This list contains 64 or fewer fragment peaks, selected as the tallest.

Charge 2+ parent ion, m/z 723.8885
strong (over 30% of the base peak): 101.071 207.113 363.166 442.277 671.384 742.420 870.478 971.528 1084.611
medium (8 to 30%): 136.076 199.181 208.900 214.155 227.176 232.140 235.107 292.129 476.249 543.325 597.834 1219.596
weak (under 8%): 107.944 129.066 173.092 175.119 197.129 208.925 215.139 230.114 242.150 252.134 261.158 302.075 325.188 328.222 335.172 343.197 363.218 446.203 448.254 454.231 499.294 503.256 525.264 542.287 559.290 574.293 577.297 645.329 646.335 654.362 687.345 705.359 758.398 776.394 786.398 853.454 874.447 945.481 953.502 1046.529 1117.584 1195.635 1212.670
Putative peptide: AYQITQAQTPIGR
Match confidence: confident
Lower-ranked matches: nothing close
Mods: none
Formula: C63H103N19O20
Theoretical neutral mass: 1445.7627 Da
Cleavages seen: 10 of 12
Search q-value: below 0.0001
From protein: Aspartyl/glutamyl-tRNA(Asn/Gln) amidotransferase subunit B (gatB, A0A3Q8CX12)
Measured neutral mass: 1445.762 Da
Fragment assignments: y1 175.12, y2 232.14, y4 442.28, y5 543.33, y6 671.38, y7 742.42, y8 870.48, y9 971.53, y10 1084.61, y11 1212.67, b2 235.11, b3 363.17, b4 476.25, b5 577.30, b6 705.36, b7 776.39, y6-NH3 654.36, y8-NH3 853.45, y11-NH3 1195.64, y11-H2O 2+ 597.83, b5-H2O 559.29, b6-H2O 687.35, a2 207.11, a3 335.17, a4 448.25, int IT-H2O 197.13, int QI-CO 214.16, int IT 215.14, int TQ 230.11, int QI 242.15, int YQ 292.13, int QIT-H2O 325.19, int QIT 343.20, Imm-Q 101.07, Imm-Y 136.08
Probably mixed in: LLTATADLAANQNK/2 at m/z 722.40, with b2 227.18, y2 261.16, b3 328.22, y4 503.26, y5 574.29, y6 645.33

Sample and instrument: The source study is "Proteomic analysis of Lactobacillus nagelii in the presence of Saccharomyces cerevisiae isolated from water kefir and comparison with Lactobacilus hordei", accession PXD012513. Sample conditions: organism: Liquorilactobacillus hordei; strain: TMW 1.1822; material: whole culture cells; treatment: none (single culture); time: 10 hour; medium: water kefir medium. For digestion, trypsin was used. MS instrument: Q Exactive HF | fragmentation: HCD.